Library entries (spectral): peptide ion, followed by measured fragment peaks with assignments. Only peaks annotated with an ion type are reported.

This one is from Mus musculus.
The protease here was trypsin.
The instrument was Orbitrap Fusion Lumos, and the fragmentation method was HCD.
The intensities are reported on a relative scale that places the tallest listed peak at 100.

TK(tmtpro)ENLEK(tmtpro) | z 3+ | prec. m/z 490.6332
	451.320   100 y1
	580.363   85 y2
	534.358   57 b2
	305.215   56 intact tag
	562.353   32 y2-H2O
	663.401   27 b3
	693.448   18 y3
	777.444   15 b4
	226.082   14 EN-H2O internal
	102.055   14 Imm-E
	760.417   13 b4-NH3
	244.093   11 EN internal
	200.139   11 NL-CO internal
	676.395   7 K(tmtpro)EN internal
	516.347   7 b2-H2O
	281.680   6 y2-H2O++
	517.329   6 b2-NH3
	267.683   5 b2++
	506.363   5 a2
	323.198   4 b3-H2O++
	807.491   4 y4
	215.139   4 LE-CO internal
	332.204   4 b3++
	635.405   4 a3
	228.134   4 NL internal
	445.767   4 b5++
	389.225   3 b4++
	357.177   3 ENL internal
	645.391   3 b3-H2O
	243.134   3 LE internal
	790.468   2 y4-NH3
	339.165   2 ENL-H2O internal
	258.677   2 b2-H2O++
	216.098   2 EN-CO internal
	434.295   2 y1-NH3
	749.448   2 a4
	380.219   2 b4-H2O++
	437.254   1 b5-NH3++
Reliability: 95%

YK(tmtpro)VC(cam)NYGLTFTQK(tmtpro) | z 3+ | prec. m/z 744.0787
	451.321   100 y1
	680.428   69 y3
	596.374   48 b2
	827.496   42 y4
	579.382   42 y2
	305.215   41 intact tag
	136.076   40 Imm-Y
	928.544   39 y5
	695.442   30 b3
	275.081   24 C(cam)N internal
	562.353   23 y2-NH3
	969.515   20 b5
	221.129   19 TF-CO internal
	532.380   15 K(tmtpro)V internal
	438.145   13 C(cam)NY internal
	1098.649   13 y7
	120.081   12 Imm-F
	249.124   10 TF internal
	278.114   10 NY internal
	250.118   9 NY-CO internal
	855.475   9 b4
	1189.603   8 b7
	260.107   8 VC(cam) internal
	586.788   8 b7-NH3++
	667.450   7 a3
	1132.579   7 b6
	561.369   6 y2-H2O
	809.490   6 y4-H2O
	281.681   6 y2-NH3++
	374.150   6 VC(cam)N internal
	335.135   6 NYG internal
	495.166   6 C(cam)NYG internal
	1104.590   6 a6
	1274.689   5 a8
	221.092   5 YG internal
	272.161   5 GLT internal
	952.495   5 b5-NH3
	910.533   5 y5-H2O
	254.150   5 GLT-H2O internal
	504.385   5 K(tmtpro)V-CO internal
	1302.689   5 b8
	485.263   4 b5++
	1041.632   4 y6
	290.193   4 y2++
	405.246   4 y4-H2O++
	566.794   4 b6++
	692.411   4 K(tmtpro)VC(cam) internal
	806.454   4 K(tmtpro)VC(cam)N internal
	662.417   3 y3-H2O
	340.718   3 y3++
Reliability: 99%

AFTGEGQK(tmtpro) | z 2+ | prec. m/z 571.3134
	451.321   100 y1
	636.401   86 y3
	191.118   52 a2
	219.113   38 b2
	822.466   37 y5
	120.081   25 Imm-F
	579.380   23 y2
	159.077   21 TG internal
	923.513   15 y6
	187.072   15 GE internal
	288.119   15 TGE internal
	765.445   13 y4
	619.375   13 y3-NH3
	305.215   13 intact tag
	562.353   13 y2-NH3
	320.161   10 b3
	270.108   7 TGE-H2O internal
	102.055   7 Imm-E
	249.124   6 FT internal
	453.255   5 y6-H2O++
	169.061   5 GE-H2O internal
	186.088   5 GQ internal
	488.216   5 b5-H2O
	359.172   4 b4-H2O
	141.066   4 TG-H2O internal
	244.093   4 GEG internal
	345.141   4 TGEG internal
	302.151   3 b3-H2O
	747.435   3 y4-H2O
	804.454   3 y5-H2O
	231.113   3 FT-H2O internal
	402.731   3 y5-H2O++
	377.184   2 b4
	288.135   2 FTG-H2O internal
	561.368   2 y2-H2O
	526.789   2 y7-H2O++
	805.437   2 y5-NH3
	221.129   2 FT-CO internal
	306.144   2 FTG internal
	101.071   2 Imm-Q
	462.261   2 y6++
	545.237   2 b6-H2O
	506.226   2 b5
	158.093   2 GQ-CO internal
Reliability: 99%